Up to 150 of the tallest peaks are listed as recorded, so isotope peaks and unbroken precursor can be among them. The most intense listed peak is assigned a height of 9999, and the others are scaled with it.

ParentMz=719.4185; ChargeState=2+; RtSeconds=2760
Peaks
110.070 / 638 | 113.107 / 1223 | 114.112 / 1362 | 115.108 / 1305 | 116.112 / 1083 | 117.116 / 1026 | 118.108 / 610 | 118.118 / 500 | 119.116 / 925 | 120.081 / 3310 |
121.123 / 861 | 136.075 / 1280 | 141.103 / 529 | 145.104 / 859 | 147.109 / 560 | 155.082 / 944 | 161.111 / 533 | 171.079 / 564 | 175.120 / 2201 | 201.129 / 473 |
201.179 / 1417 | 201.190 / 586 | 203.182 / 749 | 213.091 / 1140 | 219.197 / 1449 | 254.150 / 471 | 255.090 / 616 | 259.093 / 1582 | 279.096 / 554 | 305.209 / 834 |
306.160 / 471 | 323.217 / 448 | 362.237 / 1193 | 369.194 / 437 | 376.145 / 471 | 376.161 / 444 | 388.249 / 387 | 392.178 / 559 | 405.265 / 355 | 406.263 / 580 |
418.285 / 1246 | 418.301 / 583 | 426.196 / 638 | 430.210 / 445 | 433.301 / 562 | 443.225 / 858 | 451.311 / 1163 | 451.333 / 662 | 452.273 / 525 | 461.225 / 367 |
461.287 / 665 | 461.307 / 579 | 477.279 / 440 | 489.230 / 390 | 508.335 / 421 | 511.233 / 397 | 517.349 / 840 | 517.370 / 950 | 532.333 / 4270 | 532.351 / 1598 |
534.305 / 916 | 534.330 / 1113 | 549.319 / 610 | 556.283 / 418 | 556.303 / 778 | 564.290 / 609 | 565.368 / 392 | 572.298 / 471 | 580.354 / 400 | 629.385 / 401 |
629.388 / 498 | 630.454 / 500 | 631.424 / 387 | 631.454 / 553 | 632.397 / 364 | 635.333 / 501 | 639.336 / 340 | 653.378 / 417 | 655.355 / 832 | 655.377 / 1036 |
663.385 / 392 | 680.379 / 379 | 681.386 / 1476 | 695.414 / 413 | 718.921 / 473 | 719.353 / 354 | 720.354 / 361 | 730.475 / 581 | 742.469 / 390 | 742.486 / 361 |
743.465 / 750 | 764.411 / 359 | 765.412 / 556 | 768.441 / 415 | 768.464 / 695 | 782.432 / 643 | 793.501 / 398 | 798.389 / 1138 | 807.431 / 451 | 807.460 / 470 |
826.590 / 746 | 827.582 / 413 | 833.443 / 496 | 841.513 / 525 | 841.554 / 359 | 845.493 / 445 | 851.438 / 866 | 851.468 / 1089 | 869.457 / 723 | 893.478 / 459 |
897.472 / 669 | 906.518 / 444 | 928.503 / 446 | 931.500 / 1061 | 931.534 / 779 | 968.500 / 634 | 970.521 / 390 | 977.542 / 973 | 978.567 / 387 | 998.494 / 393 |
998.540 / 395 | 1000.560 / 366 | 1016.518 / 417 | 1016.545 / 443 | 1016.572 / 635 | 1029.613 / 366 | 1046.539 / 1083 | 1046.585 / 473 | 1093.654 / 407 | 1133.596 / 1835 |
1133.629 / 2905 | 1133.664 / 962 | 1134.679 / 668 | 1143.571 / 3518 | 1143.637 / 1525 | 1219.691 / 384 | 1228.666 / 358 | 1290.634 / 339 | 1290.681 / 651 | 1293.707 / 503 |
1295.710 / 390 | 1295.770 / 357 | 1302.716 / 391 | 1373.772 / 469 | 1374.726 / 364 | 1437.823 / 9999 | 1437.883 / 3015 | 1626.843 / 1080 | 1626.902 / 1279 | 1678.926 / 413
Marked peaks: 532.333 -> b3; 175.120 -> y1; 114.112 -> tag reporter; 115.108 -> tag reporter; 113.107 -> tag reporter; 362.237 -> b1; 116.112 -> tag reporter; 117.116 -> tag reporter; 977.542 -> y9; 119.116 -> tag reporter; 121.123 -> tag reporter; 118.108 -> tag reporter; 730.475 -> b5; 461.307 -> b2; 433.301 -> a2; 118.118 -> tag reporter; 807.431 -> y7; 906.518 -> y8
Call: (itraq8)-GVAVVSALFDR
P(correct): 0.90
PTMs: an iTRAQ 8-plex tag on the N-terminus
Chemical formula: C58[13C]7H108N17[15N]O18
Precursor error: -4.8 ppm
Intensity explained: 16%
Bonds covered: 6 of 10
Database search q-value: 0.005
Another precursor seems to contribute: (itraq8)-TAGFTSFPDYLVLHMR/3 at m/z 720.38, with 306.160 -> y2; 556.303 -> y4; 655.377 -> y5; 681.386 -> b4; 782.432 -> b5; 1016.545 -> b7

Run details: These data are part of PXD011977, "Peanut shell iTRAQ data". The sample analysed here came from Arachis hypogaea. Experimental condition: run type: fraction series; material: shell; extract: high-pH reversed-phase peptide fraction; itraq channels: mixed treatment conditions. The protease used was trypsin. The mass spectrometer used for acquisition was TripleTOF 5600.